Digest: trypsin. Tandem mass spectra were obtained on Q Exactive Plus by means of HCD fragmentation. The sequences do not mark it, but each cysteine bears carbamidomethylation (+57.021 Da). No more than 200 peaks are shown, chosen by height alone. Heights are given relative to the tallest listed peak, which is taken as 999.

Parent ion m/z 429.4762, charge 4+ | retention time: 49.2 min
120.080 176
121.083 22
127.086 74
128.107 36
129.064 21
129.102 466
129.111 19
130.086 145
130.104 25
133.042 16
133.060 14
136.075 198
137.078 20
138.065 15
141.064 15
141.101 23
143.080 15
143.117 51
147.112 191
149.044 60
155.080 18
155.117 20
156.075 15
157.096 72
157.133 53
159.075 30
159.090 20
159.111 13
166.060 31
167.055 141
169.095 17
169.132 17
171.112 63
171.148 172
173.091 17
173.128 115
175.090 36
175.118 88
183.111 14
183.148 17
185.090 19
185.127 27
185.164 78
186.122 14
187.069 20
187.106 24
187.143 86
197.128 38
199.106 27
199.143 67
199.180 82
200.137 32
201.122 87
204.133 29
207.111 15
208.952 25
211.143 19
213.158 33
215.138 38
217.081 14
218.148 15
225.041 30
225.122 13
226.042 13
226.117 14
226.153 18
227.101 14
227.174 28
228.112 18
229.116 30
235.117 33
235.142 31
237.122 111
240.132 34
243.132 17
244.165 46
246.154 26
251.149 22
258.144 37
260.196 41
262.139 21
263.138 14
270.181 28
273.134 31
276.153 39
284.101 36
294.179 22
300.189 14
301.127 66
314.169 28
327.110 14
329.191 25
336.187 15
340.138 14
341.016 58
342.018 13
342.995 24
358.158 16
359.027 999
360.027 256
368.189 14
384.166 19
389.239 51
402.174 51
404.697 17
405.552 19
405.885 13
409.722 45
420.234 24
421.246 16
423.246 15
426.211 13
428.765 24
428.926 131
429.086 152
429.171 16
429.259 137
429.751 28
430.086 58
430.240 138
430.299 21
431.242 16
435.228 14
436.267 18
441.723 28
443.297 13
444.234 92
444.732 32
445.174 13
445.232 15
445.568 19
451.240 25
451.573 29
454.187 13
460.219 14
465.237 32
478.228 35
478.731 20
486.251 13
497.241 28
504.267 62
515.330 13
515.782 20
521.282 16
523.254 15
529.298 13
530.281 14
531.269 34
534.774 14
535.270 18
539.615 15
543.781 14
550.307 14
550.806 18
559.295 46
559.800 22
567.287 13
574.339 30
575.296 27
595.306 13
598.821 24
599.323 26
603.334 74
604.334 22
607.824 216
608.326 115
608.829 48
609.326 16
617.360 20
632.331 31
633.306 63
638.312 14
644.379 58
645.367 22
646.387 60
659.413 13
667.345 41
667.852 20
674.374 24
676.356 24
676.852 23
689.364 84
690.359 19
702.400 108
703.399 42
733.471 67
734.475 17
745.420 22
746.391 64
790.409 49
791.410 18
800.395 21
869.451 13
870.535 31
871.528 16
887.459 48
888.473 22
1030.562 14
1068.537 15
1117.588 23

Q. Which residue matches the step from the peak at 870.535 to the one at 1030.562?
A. The gap is 160.027, which matches cysteine (C) with carbamidomethylation, residue mass 160.031.

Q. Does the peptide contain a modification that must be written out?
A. No modifications to list.

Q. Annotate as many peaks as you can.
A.
| m/z | ion |
|---|---|
| 147.11 | y1 |
| 260.20 | y2 |
| 204.13 | y3^2 |
| 226.15 | y5^3 |
| 733.47 | y6 |
| 870.54 | y7 |
| 1030.56 | y8 |
| 515.78 | y8^2 |
| 1117.59 | y9 |
| 559.30 | y9^2 |
| 607.82 | y10^2 |
| 405.55 | y10^3 |
| 676.36 | y11^2 |
| 451.24 | y11^3 |
| 201.12 | b2 |
| 129.10 | y1-H2O |
| 130.09 | y1-NH3 |
| 659.41 | y5-NH3 |
| 598.82 | y10-H2O^2 |
| 667.35 | y11-H2O^2 |
| 183.11 | b2-H2O |
| 173.13 | a2 |
| 336.19 | a3 |
| 384.17 | internal TYH-H2O |
| 402.17 | internal TYH |
| 120.08 | imm. F |
| 133.04 | imm. C(cam) |
| 136.08 | imm. Y |
| 121.08 | imm. F 13C |
| 130.10 | y1-H2O 13C |
| 137.08 | imm. Y 13C |
| 405.89 | y10^3 13C |
| 451.57 | y11^3 13C |
| 559.80 | y9^2 13C |
| 599.32 | y10-H2O^2 13C |
| 608.33 | y10^2 13C |
| 608.83 | y10^2 13C2 |
| 609.33 | y10^2 13C3 |
| 667.85 | y11-H2O^2 13C |
| 676.85 | y11^2 13C |
| 734.48 | y6 13C |

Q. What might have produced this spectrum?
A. VTYHPSCHGLRFIK
Confidence: 0.99

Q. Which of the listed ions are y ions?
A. y1, y2, y3, y5, y6, y7, y8, y9, y10 and y11.

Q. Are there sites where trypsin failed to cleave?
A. Yes, 1; the enzyme did not cut after R11.

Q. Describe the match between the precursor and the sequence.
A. The theoretical m/z is 429.4766, which gives an error of -1.0 ppm.

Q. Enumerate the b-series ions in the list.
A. b2.